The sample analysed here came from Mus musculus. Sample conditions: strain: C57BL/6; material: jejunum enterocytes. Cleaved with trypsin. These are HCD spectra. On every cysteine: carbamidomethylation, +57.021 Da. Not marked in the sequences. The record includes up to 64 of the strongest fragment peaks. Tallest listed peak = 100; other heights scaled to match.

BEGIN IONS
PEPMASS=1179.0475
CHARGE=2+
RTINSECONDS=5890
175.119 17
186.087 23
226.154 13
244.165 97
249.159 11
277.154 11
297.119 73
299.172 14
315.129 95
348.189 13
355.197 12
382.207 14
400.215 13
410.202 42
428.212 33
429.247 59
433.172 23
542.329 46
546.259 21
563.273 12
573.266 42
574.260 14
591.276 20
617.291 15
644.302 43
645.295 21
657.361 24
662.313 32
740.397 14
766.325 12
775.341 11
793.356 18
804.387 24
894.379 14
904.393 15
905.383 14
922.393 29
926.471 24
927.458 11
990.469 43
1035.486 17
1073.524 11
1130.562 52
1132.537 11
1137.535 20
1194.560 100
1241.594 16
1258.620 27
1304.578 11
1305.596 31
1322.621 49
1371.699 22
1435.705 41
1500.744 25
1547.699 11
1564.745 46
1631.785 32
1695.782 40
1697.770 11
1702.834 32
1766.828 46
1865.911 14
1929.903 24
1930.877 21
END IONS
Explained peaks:
ion	m/z
y2 +PK	244.165
y4 +GQ	429.247
y5 +I	542.329
y6 +D	657.361
y7 +M[Oxidation]	804.387
y8 +W	990.469
y9 +F	1137.535
y10 +G	1194.560
y11 +Q	1322.621
y12 +L	1435.705
y13 +E	1564.745
y14 +M	1695.782
y15 +A	1766.828
y16 +Y	1929.903
b3 +EGQ	315.129
b4 +L	428.212
b5 +Y	591.276
b6 +A	662.313
b7 +M	793.356
b8 +E	922.393
b9 +L	1035.486
y2-18	226.154
y3-17	355.197
y7-64	740.397
y8-64	926.471
y10-64	1130.562
y11-64	1258.620
y11-17	1305.596
y12-64	1371.699
y13-64	1500.744
y13-17	1547.699
y14-64	1631.785
y15-64	1702.834
b3-18	297.119
b4-18	410.202
b5-18	573.266
b6-18	644.302
b6-17	645.295
b7-18	775.341
b8-18	904.393
b8-17	905.383
internal GQ	186.087
internal LY-28	249.159
internal LY	277.154
internal GQL	299.172
internal LYA	348.189
internal M[Oxidation]DIG	433.172
Putative peptide: EGQLYAMELQGFWM[Oxidation]DIGQPK
Certainty: 99%
Mods: oxidation on M14 | Monoisotopic mass: 2356.0868 Da | Mass error: -2.7 ppm | Share of listed intensity explained: 87% | From protein: Mannose-1-phosphate guanylyltransferase catalytic subunit beta (Gmppb, Q8BTZ7) | Protein positions: 204-223 | Species: Mus musculus